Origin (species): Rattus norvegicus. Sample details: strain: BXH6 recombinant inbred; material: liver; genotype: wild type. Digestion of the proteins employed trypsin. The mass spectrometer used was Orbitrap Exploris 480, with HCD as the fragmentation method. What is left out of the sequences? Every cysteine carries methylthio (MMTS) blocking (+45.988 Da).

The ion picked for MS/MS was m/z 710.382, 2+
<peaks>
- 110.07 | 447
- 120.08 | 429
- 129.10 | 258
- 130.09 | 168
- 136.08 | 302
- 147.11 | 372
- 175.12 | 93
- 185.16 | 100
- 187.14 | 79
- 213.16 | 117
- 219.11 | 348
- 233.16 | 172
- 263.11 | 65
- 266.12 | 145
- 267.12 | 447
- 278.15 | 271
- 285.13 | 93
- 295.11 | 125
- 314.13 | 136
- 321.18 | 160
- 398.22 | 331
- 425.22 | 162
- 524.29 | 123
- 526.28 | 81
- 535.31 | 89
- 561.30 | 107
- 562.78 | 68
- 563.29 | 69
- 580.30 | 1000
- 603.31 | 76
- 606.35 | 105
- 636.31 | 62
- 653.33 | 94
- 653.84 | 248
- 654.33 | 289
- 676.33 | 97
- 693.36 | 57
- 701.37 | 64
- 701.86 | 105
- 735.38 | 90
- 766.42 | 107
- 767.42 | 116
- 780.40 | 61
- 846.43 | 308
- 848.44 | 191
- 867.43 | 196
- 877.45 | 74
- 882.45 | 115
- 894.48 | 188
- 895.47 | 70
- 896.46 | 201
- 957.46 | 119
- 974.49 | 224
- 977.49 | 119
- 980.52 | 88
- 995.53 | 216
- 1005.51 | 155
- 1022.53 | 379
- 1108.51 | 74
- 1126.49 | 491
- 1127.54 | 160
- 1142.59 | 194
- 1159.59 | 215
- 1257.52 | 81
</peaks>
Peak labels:
147.11  y1
278.15  y2
425.22  y3
524.29  y4
653.33  y5
766.42  y6
894.48  y7
1022.53  y8
1159.59  y9
580.30  y9++
653.84  y10++
398.22  b3
526.28  b4
654.33  b5
767.42  b6
896.46  b7
995.53  b8
1142.59  b9
129.10  y1-H2O
130.09  y1-NH3
877.45  y7-NH3
1005.51  y8-NH3
563.29  b9-NH3++
233.16  a2
701.37  parent-H2O++
701.86  parent-NH3++
266.12  int HQ
285.13  int FH
110.07  imm(H)
120.08  imm(F)
Assignment: IFHQQLEVFMK
Confidence: confident
Other contenders: -
Mods: none
Monoisotopic mass: 1418.7380 Da
Matched intensity: 57%
Cleavages seen: 10 of 10
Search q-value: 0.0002
Observed mass: 1418.749 Da
Residues whose order the peaks leave open: none
Further peaks fit a co-eluting peptide: YMCENQATISSK/2 at m/z 710.80, with b2 295.11, y3 321.18, y5 535.31, y6 606.35, y8 848.44, y9 977.49, y10 1126.49, y11 1257.52